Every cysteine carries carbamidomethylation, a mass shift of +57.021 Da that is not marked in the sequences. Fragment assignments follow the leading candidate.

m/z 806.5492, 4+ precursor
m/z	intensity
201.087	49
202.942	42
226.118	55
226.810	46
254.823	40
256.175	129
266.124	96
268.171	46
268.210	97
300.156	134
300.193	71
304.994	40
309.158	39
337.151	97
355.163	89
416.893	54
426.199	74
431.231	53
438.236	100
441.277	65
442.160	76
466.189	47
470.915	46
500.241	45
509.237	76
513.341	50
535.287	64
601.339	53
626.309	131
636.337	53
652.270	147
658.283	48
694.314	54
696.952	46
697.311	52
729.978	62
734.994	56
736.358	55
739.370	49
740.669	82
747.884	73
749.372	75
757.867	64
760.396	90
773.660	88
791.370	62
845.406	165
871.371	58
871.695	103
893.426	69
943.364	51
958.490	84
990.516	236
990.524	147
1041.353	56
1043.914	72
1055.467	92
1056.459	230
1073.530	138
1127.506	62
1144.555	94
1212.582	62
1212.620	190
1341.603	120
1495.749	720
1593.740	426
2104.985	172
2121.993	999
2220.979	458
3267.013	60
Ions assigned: none made
Top hit: unidentified
Precursor neutral mass: 3222.168 Da

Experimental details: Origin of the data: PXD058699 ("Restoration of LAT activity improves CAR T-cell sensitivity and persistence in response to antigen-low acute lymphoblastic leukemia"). In terms of species, the sample is from Homo sapiens. The sample was digested using trypsin. Tandem mass spectra were obtained on Q Exactive HF-X. Fragment peaks have been charge-reduced to 1+ wherever their charge could be determined.